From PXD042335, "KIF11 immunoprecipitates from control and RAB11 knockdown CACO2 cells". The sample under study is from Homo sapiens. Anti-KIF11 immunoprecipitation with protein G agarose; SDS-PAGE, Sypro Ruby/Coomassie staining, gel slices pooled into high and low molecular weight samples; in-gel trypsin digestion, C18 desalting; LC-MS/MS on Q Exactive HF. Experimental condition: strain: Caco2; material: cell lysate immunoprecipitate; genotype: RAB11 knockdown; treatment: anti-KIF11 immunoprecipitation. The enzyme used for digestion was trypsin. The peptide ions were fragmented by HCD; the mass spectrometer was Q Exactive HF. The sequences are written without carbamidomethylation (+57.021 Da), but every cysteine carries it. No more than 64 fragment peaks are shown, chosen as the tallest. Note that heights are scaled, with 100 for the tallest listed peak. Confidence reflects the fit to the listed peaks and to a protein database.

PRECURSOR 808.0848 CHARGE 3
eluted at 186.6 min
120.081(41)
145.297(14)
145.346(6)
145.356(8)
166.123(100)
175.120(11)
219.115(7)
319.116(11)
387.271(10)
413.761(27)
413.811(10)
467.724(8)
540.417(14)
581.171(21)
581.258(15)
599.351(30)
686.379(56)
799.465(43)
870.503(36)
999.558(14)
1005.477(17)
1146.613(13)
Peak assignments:
175.120 y1
387.271 y3
599.351 y5
686.379 y6
799.465 y7
870.503 y8
1146.613 y10
219.115 int AF
120.081 imm(F)
Assignment: SAIPAM[Oxidation]VGDYIAAFEAISPDVLR (probable)
Calculated mass: 2421.2250 Da
Precursor mass error: +3.1 ppm
Cleavages seen: 7 of 22
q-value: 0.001
Measured neutral mass: 2421.233 Da
Stretches of unproven order: S1-A13, F14-E15, P19-D20, V21-L22